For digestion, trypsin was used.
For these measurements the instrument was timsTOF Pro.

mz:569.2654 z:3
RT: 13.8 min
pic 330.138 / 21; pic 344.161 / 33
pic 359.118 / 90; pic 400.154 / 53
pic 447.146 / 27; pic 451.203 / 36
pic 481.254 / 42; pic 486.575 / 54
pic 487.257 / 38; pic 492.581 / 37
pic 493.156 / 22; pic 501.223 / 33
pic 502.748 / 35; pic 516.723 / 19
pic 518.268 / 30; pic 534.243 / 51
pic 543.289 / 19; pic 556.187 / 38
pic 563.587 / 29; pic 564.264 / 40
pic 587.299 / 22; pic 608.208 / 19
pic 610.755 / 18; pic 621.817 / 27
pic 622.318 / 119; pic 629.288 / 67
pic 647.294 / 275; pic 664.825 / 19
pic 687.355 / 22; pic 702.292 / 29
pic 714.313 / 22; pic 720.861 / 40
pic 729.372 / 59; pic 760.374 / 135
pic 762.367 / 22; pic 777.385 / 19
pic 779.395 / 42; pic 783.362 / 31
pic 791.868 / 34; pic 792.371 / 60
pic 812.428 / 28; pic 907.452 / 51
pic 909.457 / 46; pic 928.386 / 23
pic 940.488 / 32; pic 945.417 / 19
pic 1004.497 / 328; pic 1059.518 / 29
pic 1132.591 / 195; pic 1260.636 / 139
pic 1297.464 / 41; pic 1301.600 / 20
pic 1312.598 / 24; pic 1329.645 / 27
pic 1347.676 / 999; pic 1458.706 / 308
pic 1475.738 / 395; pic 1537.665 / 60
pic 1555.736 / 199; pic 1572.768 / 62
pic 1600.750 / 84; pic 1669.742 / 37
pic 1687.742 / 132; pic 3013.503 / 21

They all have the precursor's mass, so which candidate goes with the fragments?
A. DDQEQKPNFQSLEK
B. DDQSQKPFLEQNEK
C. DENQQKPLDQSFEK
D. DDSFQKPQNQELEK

DDQSQKPFLEQNEK, choice B. Count of matched b and y ions: 3 for A, 12 for B, 2 for C and 2 for D.

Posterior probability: 99%
Matched peaks: {"y11": 1347.676, "y12": 1475.738, "y8": 1004.497, "y12-NH3": 1458.706, "y5": 647.294, "y9": 1132.591, "y10": 1260.636, "y6": 760.374, "y10-NH3++": 622.318, "b3": 359.118, "y5-H2O": 629.288, "y13-H2O": 1572.768, "y12-H2O++": 729.372, "y7": 907.452, "b5-H2O": 556.187, "y12+++": 492.581, "y8++": 502.748, "y4-NH3": 501.223, "precursor-NH3+++": 563.587, "b9": 1059.518, "b6": 702.292, "y11-H2O": 1329.645, "y10-H2O++": 621.817}